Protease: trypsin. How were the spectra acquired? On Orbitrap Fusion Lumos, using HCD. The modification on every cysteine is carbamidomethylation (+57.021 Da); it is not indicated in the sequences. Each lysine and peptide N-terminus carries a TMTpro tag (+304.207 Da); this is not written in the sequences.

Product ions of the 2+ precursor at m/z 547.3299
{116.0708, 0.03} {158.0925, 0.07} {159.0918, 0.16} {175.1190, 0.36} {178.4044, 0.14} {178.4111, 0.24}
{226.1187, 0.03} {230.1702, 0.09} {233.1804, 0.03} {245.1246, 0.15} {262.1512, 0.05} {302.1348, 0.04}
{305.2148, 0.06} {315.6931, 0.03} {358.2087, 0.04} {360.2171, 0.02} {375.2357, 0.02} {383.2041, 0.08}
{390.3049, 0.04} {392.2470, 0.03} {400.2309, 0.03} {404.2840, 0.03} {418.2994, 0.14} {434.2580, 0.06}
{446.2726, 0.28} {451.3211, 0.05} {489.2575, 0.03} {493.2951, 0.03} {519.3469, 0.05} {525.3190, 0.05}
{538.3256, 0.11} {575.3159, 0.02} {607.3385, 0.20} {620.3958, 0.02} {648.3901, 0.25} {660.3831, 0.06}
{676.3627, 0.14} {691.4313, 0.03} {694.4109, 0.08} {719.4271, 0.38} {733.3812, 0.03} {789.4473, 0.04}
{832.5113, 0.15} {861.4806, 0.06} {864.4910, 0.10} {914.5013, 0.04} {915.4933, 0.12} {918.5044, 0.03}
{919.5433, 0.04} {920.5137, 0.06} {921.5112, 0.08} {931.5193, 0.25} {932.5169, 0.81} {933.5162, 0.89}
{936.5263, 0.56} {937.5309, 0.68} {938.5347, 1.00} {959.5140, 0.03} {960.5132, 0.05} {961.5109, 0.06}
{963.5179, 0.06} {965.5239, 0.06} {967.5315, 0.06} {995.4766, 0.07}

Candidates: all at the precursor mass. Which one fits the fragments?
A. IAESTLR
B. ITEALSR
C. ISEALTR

Answer: B
Per candidate, the matched b and y ions number 4 for A, 12 for B and 4 for C.

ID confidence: 0.99
Labelled peaks:
b4	719.4271
y1	175.1190
y4	446.2726
b3	648.3901
b5	832.5113
y2-NH3	245.1246
b1	418.2994
y6	676.3627
parent-H2O++	538.3256
y1-NH3	158.0925
whole tag	305.2148
b2	519.3469
y2	262.1512
a1	390.3049
y3-NH3	358.2087
b6	919.5433
TEA internal	302.1348
a4	691.4313
y3	375.2357
y5	575.3159
a3	620.3958